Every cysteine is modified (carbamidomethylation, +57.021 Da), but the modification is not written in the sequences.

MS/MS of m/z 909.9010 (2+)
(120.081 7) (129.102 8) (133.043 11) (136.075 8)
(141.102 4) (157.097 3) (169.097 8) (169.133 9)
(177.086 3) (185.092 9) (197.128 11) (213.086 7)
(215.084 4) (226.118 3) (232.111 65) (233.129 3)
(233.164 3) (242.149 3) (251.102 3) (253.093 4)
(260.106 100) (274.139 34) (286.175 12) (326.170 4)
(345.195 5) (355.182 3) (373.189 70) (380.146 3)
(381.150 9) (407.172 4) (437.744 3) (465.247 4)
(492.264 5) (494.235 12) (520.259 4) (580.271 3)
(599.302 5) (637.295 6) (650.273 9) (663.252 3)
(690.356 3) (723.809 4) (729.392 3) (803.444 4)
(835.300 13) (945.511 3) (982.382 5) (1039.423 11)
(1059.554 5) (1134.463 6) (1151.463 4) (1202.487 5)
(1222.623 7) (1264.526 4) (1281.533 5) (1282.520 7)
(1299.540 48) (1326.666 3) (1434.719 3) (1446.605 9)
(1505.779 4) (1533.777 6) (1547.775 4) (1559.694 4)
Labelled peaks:
465.247	y4
580.271	y5
637.295	y6
1039.423	y10
1202.487	y11
1299.540	y12
650.273	y12(2+)
1446.605	y13
723.809	y13(2+)
1559.694	y14
260.106	b2
373.189	b3
520.259	b4
1282.520	y12-NH3
355.182	b3-H2O
599.302	b5-H2O
133.043	a1
232.111	a2
345.195	a3
492.264	a4
663.252	int PYGGCQ
120.081	F immonium
136.075	Y immonium
Suggested sequence: CVLFPYGGCQGN(+0.98)GNKF
Estimated probability: 98%
Mods: deamidation on N12
Molecular formula: C80H115N21O24S2
Precursor mass error: +0.5 ppm
Cleavages seen: 8 of 15
From protein: Protein AMBP (AMBP, P02760)
Protein's organism: Homo sapiens
Measured neutral mass: 1817.787 Da

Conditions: The sample analysed here came from Homo sapiens. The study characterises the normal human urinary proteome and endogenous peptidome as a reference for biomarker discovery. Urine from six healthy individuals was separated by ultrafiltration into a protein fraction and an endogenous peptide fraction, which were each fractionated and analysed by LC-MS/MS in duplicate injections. Sample details: material: urine; clinical group: healthy; extract: protein fraction (ultrafiltration retentate, digested); fraction: fraction 3-5; method: LC-MS/MS, Q Exactive. MS2 fragmentation method: HCD.